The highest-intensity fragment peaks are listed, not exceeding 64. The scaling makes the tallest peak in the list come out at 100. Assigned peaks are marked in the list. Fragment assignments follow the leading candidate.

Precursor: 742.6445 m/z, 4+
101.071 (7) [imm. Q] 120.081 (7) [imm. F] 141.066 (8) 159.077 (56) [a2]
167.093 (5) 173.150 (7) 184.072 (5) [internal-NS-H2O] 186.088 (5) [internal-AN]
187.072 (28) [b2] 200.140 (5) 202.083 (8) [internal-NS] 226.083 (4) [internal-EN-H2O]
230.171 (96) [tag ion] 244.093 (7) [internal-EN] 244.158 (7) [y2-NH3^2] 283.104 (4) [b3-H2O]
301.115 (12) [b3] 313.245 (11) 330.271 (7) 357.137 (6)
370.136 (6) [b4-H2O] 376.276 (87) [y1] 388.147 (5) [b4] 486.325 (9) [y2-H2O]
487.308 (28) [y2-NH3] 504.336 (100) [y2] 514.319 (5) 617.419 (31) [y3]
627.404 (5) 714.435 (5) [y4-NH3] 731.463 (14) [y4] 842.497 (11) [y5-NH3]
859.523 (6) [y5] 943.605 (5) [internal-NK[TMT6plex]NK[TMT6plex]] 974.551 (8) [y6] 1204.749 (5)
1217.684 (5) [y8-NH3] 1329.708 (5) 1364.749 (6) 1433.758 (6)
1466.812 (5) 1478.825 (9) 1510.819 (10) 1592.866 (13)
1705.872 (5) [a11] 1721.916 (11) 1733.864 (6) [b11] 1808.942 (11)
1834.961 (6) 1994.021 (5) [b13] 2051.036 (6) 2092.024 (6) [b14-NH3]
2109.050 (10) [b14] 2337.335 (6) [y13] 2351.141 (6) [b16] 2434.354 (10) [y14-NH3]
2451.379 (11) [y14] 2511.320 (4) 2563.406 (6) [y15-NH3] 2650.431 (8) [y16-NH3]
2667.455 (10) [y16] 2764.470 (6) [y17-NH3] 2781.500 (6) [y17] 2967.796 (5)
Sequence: DANSENC[Carbamidomethyl]NK[TMT6plex]NK[TMT6plex]FLDQNLQK[TMT6plex], very high, 99%
Elemental formula: C117[13C]12H210N33[15N]3O41S | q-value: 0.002 | Protein: Desmoplakin (DSP, P15924) | Location: 1046-1064 | Organism: Homo sapiens | Neutral mass: 2966.549 Da

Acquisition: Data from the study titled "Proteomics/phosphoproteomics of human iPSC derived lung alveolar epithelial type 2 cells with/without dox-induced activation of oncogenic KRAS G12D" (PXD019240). Source organism: Homo sapiens. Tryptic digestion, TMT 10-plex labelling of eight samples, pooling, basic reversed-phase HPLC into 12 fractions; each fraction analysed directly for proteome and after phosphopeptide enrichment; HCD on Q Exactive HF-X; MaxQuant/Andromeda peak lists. Recorded for this sample: strain: iPSC line with NKX2-1 GFP and SFTPC tdTomato reporters; material: iPSC-derived alveolar epithelial type 2 cells; genotype: doxycycline-inducible KRAS G12D in AAVS1; extract: whole proteome; tmt mix: doxycycline vs vehicle. The proteins had been digested by trypsin. Tandem mass spectra were obtained on Q Exactive HF-X. Note that fragments of known charge are reported as if singly charged.